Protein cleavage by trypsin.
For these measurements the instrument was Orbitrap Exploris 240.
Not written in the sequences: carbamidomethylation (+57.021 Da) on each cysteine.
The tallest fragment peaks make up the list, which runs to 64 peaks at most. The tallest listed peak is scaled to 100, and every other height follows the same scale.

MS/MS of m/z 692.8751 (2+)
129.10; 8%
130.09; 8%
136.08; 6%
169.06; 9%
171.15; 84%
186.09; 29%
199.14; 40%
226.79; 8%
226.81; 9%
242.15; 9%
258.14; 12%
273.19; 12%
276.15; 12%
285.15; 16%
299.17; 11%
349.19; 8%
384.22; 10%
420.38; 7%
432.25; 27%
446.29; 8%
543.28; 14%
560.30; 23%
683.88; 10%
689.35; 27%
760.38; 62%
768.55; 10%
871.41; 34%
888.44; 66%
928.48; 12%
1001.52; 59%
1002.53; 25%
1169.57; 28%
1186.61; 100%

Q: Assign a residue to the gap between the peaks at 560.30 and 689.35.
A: gap=129.05; residue=glutamate (E); residue mass=129.04

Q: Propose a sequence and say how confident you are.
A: VVGQLQAEQGVEK
How sure: 0.99

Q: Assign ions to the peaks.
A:
mz,ion
129.10,y1-H2O+
130.09,y1-NH3+
171.15,a2+
186.09,int. GQ
199.14,b2+
242.15,int. QL
258.14,y2-H2O+
276.15,y2+
285.15,int. VGQ
299.17,int. GQL
384.22,b4+
432.25,y4+
543.28,y5-NH3+
560.30,y5+
689.35,y6+
760.38,y7+
871.41,y8-NH3+
888.44,y8+
1001.52,y9+
1169.57,y11-NH3+
1186.61,y11+

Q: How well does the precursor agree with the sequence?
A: Calculation gives m/z 692.8752, hence an error of -0.1 ppm.

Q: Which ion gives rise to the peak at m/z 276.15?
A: The m/z 276.15 peak is y2+, meaning the last 2 residues (EK), charge 1+.

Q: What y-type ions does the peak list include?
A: y2, y4, y5, y6, y7, y8, y9 and y11.